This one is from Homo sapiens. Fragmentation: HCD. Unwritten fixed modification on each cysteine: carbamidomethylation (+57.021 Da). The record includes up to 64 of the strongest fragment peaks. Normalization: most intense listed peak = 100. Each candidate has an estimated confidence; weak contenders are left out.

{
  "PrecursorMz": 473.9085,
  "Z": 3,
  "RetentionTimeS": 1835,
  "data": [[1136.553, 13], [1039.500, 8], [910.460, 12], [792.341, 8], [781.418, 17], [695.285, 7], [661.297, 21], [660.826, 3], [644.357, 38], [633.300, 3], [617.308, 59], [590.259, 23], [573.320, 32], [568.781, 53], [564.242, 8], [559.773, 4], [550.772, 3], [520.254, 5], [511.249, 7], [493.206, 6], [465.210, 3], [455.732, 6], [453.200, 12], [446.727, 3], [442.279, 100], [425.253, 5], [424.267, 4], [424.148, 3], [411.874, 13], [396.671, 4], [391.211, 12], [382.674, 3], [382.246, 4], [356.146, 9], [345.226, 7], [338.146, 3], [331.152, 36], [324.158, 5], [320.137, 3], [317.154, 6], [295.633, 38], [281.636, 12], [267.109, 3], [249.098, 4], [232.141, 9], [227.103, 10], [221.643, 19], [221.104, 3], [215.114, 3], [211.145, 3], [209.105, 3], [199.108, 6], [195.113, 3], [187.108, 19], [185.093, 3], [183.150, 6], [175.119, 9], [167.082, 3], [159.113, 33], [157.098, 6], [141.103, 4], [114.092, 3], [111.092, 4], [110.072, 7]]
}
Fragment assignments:
m/z 175.12: y1 +R
m/z 232.14: y2 +G
m/z 345.23: y3 +I
m/z 442.28: y4 +P
m/z 221.64: y4++
m/z 573.32: y5 +M
m/z 644.36: y6 +A
m/z 781.42: y7 +H
m/z 391.21: y7++
m/z 910.46: y8 +E
m/z 455.73: y8++
m/z 1039.50: y9 +E
m/z 520.25: y9++
m/z 1136.55: y10 +P
m/z 568.78: y10++
m/z 617.31: y11++ +P
m/z 411.87: y11+++
m/z 660.83: y12++ +S
m/z 187.11: b2 +VS
m/z 215.11: y2-NH3
m/z 424.27: y4-H2O
m/z 425.25: y4-NH3
m/z 446.73: y8-H2O++
m/z 511.25: y9-H2O++
m/z 559.77: y10-H2O++
m/z 159.11: a2
m/z 157.10: internal SP-CO
m/z 167.08: internal SP-H2O
m/z 183.15: internal PI-CO
m/z 185.09: internal SP
m/z 195.11: internal PP
m/z 199.11: internal PE-CO
m/z 209.11: internal HA
m/z 211.15: internal PI
m/z 227.10: internal PE
m/z 249.10: internal EH-H2O
m/z 267.11: internal EH
m/z 320.14: internal EHA-H2O
m/z 324.16: internal PPE
m/z 338.15: internal EHA
m/z 356.15: internal PEE
m/z 453.20: internal PPEE
m/z 493.21: internal PEEH
m/z 564.24: internal PEEHA
m/z 590.26: internal PPEEH
m/z 661.30: internal PPEEHA
m/z 695.29: internal PEEHAM
m/z 110.07: immonium H
What it could be: {"VSPPEEHAMPIGR": 0.99}
Modifications: none
Formula: C61H98N18O19S
Calculated monoisotopic mass: 1418.6976 Da
Intensity explained: 83%
Backbone bonds with an ion: 12 of 12
Protein match: Transcription factor ETV6 (ETV6, P41212)
Observed mass: 1418.704 Da
Stretches of unproven order: none